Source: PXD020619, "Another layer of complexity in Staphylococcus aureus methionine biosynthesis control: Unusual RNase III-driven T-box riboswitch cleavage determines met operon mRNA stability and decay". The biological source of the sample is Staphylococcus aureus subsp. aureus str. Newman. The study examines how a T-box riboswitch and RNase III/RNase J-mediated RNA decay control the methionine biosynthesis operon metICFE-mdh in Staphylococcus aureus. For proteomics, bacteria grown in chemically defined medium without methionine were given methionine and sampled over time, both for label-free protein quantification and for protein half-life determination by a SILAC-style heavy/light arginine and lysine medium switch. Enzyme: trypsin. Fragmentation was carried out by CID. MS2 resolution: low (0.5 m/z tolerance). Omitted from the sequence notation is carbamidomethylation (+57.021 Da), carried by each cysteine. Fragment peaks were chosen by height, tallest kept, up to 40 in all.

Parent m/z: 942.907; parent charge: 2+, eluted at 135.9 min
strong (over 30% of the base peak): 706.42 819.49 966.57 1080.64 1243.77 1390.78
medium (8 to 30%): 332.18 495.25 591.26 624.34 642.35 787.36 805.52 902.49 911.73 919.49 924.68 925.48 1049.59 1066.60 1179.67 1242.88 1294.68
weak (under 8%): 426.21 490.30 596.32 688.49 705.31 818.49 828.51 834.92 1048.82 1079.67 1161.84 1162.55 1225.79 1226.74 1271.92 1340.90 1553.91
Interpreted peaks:
y4 490.30
y5 591.26
y6 706.42
y7 819.49
y8 966.57
y9 1080.64
y10 1243.77
y11 1390.78
y12 1553.91
y13++ 834.92
b3 332.18
b4 495.25
b5 642.35
b6 805.52
b7 919.49
b8 1066.60
b9 1179.67
b10 1294.68
y6-H2O 688.49
y10-H2O 1225.79
y10-NH3 1226.74
b5-H2O 624.34
b6-H2O 787.36
b7-NH3 902.49
b8-NH3 1049.59
b9-NH3 1162.55
Leading candidate: TDDYFYNFIDTYGDK(+8.01) (almost certain, 99%)
Elemental formula: C81[13C]6H113N15[15N]2O30
Intensity explained: 84%
Cleavages seen: 10 of 14
Neutral mass: 1883.799 Da